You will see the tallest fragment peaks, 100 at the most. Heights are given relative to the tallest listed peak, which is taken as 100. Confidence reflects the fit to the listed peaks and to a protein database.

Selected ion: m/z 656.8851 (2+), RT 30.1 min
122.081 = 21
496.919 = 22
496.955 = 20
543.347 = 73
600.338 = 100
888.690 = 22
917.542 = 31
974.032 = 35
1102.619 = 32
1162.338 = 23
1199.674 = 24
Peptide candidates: {"IPGQFNIPVSIK": "90%"}
Molecular formula: C62H101N15O16 | Precursor mass error: +0.4 ppm | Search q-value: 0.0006 | From protein: Hydin-like protein (SS50377_14303, V6LPU5) | Position in protein: 1135-1146 | Taxon: Spironucleus salmonicida | Residues the ladder does not order: G3-Q4, F5-I7, P8-K12
Ion assignments: 543.347 (y5), 600.338 (y11^2), 917.542 (y8), 1102.619 (y10), 1199.674 (y11)

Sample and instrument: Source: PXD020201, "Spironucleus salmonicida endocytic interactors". The sample analysed here came from Spironucleus salmonicida. Recorded for this sample: extract: native anti-HA co-immunoprecipitation eluate. Proteolysis: trypsin. Mass spectrometer used: Orbitrap Fusion Lumos.